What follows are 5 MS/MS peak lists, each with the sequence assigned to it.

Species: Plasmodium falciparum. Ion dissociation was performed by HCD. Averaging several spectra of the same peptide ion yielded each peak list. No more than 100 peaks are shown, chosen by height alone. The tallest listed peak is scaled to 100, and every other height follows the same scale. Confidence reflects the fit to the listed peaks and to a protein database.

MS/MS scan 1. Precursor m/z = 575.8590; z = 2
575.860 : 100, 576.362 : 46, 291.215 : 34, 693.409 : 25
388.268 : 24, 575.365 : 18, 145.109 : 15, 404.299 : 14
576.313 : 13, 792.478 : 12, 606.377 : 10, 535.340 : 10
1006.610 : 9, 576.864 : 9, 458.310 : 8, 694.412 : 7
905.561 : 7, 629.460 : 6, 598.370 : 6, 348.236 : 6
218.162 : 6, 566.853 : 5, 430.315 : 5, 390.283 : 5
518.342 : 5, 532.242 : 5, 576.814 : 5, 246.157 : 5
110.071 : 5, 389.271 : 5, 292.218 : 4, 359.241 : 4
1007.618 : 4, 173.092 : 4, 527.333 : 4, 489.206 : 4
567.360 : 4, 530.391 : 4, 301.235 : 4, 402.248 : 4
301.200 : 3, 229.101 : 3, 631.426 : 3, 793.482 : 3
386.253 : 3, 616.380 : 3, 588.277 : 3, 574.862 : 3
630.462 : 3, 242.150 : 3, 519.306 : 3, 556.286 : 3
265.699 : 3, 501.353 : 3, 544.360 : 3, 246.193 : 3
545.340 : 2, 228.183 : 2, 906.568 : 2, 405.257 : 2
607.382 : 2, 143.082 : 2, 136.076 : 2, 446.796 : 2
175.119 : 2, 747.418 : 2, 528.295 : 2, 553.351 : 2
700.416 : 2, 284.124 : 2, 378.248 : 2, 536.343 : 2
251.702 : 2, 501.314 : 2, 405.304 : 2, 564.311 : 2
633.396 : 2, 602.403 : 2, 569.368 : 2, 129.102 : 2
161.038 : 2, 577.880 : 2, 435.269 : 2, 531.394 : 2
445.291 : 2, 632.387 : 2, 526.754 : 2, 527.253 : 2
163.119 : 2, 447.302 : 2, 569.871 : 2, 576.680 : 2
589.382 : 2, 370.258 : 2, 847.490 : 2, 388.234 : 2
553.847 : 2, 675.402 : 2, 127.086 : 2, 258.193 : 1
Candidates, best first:
- [iTRAQ4plex]-TIVSAMLK[iTRAQ4plex], probability 99%
PTMs: an iTRAQ 4-plex tag on the N-terminus and an iTRAQ 4-plex tag on K8
Order not fixed by the main ion series: none
Ion assignments: cleaved tag = 145.109 | a1 = 218.162 | b1 = 246.157 | y1 = 291.215 | y1 isotope = 292.218 | b2 = 359.241 | y2 = 404.299 | y2 isotope = 405.304 | a3 = 430.315 | b3 = 458.310 | b4-H2O = 527.333 | y3 = 535.340 | y3 isotope = 536.343 | b4 = 545.340 | prec-H2O(2+) = 566.853 | prec-H2O(2+) isotope = 567.360 | prec(2+) = 575.860 | prec(2+) isotope = 576.362 | prec(2+) 2nd isotope = 576.864 | b5-H2O = 598.370 | y4 = 606.377 | y4 isotope = 607.382 | b5 = 616.380 | y5-H2O = 675.402 | y5 = 693.409 | y5 isotope = 694.412 | b6 = 747.418 | y6 = 792.478 | y6 isotope = 793.482 | y7 = 905.561 | y7 isotope = 906.568

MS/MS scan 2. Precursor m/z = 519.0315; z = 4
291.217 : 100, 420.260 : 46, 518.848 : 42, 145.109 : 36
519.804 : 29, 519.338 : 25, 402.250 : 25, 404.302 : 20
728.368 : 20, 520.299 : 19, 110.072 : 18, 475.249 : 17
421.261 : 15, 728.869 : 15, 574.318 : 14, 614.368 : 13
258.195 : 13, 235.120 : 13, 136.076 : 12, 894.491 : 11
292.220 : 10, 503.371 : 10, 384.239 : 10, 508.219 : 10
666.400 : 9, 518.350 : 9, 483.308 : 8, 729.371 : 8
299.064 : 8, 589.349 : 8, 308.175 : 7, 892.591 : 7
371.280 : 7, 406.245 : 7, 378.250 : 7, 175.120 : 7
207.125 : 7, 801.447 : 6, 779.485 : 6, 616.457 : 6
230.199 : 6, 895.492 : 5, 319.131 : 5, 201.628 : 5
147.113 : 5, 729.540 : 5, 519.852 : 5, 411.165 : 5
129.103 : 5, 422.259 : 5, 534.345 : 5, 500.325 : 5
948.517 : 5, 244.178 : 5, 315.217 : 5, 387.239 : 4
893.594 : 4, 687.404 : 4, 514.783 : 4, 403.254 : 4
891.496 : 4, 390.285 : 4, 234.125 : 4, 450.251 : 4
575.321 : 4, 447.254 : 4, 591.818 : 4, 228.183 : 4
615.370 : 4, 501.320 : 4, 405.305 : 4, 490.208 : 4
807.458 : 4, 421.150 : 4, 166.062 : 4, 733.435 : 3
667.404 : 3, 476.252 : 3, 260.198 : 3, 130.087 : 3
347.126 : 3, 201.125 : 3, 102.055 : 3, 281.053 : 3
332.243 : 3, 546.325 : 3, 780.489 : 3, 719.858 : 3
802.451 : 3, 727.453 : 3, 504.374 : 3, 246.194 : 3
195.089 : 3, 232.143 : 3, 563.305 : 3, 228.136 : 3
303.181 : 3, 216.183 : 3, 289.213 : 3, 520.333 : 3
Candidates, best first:
- [iTRAQ4plex]-VAC[Carbamidomethyl]VINFPHGTDVVEK[iTRAQ4plex], probability 99%
PTMs: an iTRAQ 4-plex tag on the N-terminus, carbamidomethylation on C3 and an iTRAQ 4-plex tag on K16
Order not fixed by the main ion series: G10-D12
Ion assignments: imm. E = 102.055 | imm. H = 110.072 | cleaved tag = 145.109 | internal HG = 195.089 | y2-H2O(2+) = 201.628 | internal PH-CO = 207.125 | a1 = 216.183 | internal IN = 228.136 | internal PH = 235.120 | b1 = 244.178 | y1 = 291.217 | y1 isotope = 292.220 | b2 = 315.217 | y2-H2O = 402.250 | y2-H2O isotope = 403.254 | internal HGTD = 411.165 | y2 = 420.260 | y2 isotope = 421.261 | y2 2nd isotope = 422.259 | a3 = 447.254 | b3 = 475.249 | b3 isotope = 476.252 | y3-H2O = 501.320 | internal PHGTD = 508.219 | y8(2+) = 514.783 | a4 = 546.325 | y9(2+) = 563.305 | b4 = 574.318 | b4 isotope = 575.321 | b9(2+) = 591.818 | b5 = 687.404 | b12-NH3(2+) = 719.858 | b12(2+) = 728.368 | b12(2+) isotope = 728.869 | b12(2+) 2nd isotope = 729.371 | b6 = 801.447 | b6 isotope = 802.451 | y7 = 891.496 | b7 = 948.517

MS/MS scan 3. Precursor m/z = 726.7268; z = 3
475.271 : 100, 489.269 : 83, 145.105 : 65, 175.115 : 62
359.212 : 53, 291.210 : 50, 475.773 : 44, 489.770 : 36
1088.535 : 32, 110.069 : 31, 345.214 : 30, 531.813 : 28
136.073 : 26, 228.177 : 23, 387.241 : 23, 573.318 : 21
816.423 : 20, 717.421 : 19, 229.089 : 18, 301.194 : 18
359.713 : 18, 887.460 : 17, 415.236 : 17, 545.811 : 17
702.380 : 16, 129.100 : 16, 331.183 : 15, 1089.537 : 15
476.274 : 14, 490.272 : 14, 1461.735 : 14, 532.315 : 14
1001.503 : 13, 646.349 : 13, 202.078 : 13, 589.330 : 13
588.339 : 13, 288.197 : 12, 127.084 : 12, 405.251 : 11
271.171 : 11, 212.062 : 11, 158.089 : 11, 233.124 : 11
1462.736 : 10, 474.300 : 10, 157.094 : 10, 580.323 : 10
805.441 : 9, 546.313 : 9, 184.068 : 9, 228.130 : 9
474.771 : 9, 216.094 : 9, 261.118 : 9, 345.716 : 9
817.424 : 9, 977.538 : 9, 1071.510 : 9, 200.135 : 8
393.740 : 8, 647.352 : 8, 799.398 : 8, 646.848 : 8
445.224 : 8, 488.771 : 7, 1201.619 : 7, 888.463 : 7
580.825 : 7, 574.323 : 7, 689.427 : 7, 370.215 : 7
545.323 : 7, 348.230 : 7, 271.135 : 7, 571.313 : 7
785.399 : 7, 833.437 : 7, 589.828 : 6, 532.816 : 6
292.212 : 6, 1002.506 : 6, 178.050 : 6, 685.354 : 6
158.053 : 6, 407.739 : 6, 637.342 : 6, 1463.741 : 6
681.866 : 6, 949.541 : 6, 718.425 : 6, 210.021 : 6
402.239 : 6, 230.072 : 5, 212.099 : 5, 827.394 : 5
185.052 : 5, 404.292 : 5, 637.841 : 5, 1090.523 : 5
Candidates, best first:
- [iTRAQ4plex]-WNK[iTRAQ4plex]PYISNANNNSVIR, probability 99%
PTMs: an iTRAQ 4-plex tag on the N-terminus and an iTRAQ 4-plex tag on K3
Order not fixed by the main ion series: S13-V14
Ion assignments: imm. Y = 136.073 | cleaved tag = 145.105 | y1-NH3 = 158.089 | y1 = 175.115 | internal SN-H2O = 184.068 | internal SN = 202.078 | internal NN = 229.089 | internal PY-CO = 233.124 | internal PY = 261.118 | y2-NH3 = 271.171 | y2 = 288.197 | b1 = 331.183 | b3(2+) = 359.212 | b3(2+) isotope = 359.713 | internal NK[iTRAQ4plex] = 387.241 | b4(2+) = 407.739 | b2 = 445.224 | y4 = 474.300 | b5(2+) = 489.269 | b5(2+) isotope = 489.770 | b5(2+) 2nd isotope = 490.272 | b6(2+) = 545.811 | b6(2+) isotope = 546.313 | y5-NH3 = 571.313 | b7-H2O(2+) = 580.323 | b7-H2O(2+) isotope = 580.825 | y5 = 588.339 | b7(2+) = 589.330 | b7(2+) isotope = 589.828 | b8-H2O(2+) = 637.342 | b8-H2O(2+) isotope = 637.841 | b8(2+) = 646.349 | b8(2+) isotope = 646.848 | internal NK[iTRAQ4plex]PY = 647.352 | b9(2+) = 681.866 | y6-NH3 = 685.354 | a3 = 689.427 | y6 = 702.380 | b3 = 717.421 | b3 isotope = 718.425 | y7-NH3 = 799.398 | y7 = 816.423 | y7 isotope = 817.424 | y8 = 887.460 | y8 isotope = 888.463 | a5 = 949.541 | b5 = 977.538 | y9 = 1001.503 | y9 isotope = 1002.506 | y10-NH3 = 1071.510 | y10 = 1088.535 | y10 isotope = 1089.537 | y10 2nd isotope = 1090.523 | y11 = 1201.619 | y13 = 1461.735 | y13 isotope = 1462.736 | y13 2nd isotope = 1463.741

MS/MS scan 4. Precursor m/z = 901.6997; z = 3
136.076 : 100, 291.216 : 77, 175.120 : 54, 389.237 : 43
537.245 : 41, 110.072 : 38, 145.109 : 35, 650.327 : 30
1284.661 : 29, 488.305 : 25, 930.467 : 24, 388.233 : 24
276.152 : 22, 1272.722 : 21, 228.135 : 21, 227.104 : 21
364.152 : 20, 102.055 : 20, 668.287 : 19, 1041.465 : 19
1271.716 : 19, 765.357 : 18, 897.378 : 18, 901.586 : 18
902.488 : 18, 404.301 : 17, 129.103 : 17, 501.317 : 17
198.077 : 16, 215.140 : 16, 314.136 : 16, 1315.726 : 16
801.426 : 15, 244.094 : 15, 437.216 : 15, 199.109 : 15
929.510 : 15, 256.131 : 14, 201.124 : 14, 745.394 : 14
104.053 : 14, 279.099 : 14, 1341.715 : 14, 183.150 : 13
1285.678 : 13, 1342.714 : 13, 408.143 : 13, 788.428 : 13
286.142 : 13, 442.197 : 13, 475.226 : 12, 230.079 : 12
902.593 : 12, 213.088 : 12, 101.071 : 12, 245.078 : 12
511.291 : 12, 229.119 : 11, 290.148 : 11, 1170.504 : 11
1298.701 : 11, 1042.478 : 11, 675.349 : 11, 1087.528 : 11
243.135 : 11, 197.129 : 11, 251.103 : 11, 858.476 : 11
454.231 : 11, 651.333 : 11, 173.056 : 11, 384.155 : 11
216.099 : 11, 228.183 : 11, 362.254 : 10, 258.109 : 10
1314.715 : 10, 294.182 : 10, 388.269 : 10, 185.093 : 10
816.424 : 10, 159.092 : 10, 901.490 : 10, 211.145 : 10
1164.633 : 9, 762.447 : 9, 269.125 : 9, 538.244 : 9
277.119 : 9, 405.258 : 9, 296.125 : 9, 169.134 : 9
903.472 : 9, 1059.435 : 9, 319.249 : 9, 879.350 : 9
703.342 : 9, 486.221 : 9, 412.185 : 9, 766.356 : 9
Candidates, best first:
- [iTRAQ4plex]-YNDMNNYNMNDEFEDNVFDR, probability 99%
PTMs: an iTRAQ 4-plex tag on the N-terminus
Order not fixed by the main ion series: Y1-D3, N5-Y7, N8-D11, F13-E14, N16-V17
Ion assignments: imm. E = 102.055 | imm. M = 104.053 | imm. Y = 136.076 | cleaved tag = 145.109 | y1 = 175.120 | y2 = 290.148 | y3 = 437.216 | b3 = 537.245 | b3 isotope = 538.244 | y5 = 650.327 | y5 isotope = 651.333 | b4 = 668.287 | y6 = 765.357 | y6 isotope = 766.356 | b6-NH3 = 879.350 | y8 = 1041.465 | y8 isotope = 1042.478 | b7 = 1059.435 | y9 = 1170.504

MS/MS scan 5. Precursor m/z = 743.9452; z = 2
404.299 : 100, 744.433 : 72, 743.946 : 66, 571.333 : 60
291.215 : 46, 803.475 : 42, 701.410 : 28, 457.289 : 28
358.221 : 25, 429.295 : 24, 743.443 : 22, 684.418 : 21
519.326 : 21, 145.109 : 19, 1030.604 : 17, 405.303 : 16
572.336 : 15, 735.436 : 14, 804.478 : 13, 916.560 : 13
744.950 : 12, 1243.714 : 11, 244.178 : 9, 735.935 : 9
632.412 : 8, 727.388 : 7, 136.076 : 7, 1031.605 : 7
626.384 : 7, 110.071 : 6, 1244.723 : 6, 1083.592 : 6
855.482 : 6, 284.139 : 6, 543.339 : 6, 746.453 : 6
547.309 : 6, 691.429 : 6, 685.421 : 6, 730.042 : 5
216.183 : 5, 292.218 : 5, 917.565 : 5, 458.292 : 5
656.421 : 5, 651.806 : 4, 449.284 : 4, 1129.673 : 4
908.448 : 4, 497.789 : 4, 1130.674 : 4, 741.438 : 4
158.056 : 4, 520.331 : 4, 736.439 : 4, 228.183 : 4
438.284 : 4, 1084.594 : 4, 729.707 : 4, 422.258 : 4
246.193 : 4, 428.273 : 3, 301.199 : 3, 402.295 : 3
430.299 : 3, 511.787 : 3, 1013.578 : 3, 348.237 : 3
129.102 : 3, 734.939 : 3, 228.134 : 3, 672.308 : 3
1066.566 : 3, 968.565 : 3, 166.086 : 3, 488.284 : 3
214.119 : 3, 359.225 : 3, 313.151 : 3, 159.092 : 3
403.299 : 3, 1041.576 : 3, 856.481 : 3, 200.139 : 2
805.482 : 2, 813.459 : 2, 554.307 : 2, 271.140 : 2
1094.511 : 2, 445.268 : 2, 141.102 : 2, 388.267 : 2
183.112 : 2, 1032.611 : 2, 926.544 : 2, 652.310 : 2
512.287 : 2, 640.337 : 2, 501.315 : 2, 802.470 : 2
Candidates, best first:
- [iTRAQ4plex]-VNVNIGNIDLK[iTRAQ4plex], probability 99%
PTMs: an iTRAQ 4-plex tag on the N-terminus and an iTRAQ 4-plex tag on K11
Order not fixed by the main ion series: none
Ion assignments: cleaved tag = 145.109 | internal NI-CO = 200.139 | internal NV = 214.119 | a1 = 216.183 | internal NI = 228.134 | b1 = 244.178 | y1 = 291.215 | y1 isotope = 292.218 | b2 = 358.221 | b2 isotope = 359.225 | y2 = 404.299 | y2 isotope = 405.303 | a3 = 429.295 | a3 isotope = 430.299 | b3 = 457.289 | b3 isotope = 458.292 | y3-H2O = 501.315 | y3 = 519.326 | y3 isotope = 520.331 | a4 = 543.339 | b4-NH3 = 554.307 | b4 = 571.333 | b4 isotope = 572.336 | y4 = 632.412 | a5 = 656.421 | b5 = 684.418 | b5 isotope = 685.421 | prec-H2O(2+) = 734.939 | prec-NH3(2+) = 735.436 | prec-NH3(2+) isotope = 735.935 | prec-NH3(2+) 2nd isotope = 736.439 | b6 = 741.438 | prec(2+) = 743.946 | y5 = 746.453 | y6 = 803.475 | y6 isotope = 804.478 | y6 2nd isotope = 805.482 | b7 = 855.482 | b7 isotope = 856.481 | y7 = 916.560 | y7 isotope = 917.565 | b8 = 968.565 | y8-NH3 = 1013.578 | y8 = 1030.604 | y8 isotope = 1031.605 | y8 2nd isotope = 1032.611 | b9-NH3 = 1066.566 | b9 = 1083.592 | b9 isotope = 1084.594 | y9 = 1129.673 | y9 isotope = 1130.674 | y10 = 1243.714 | y10 isotope = 1244.723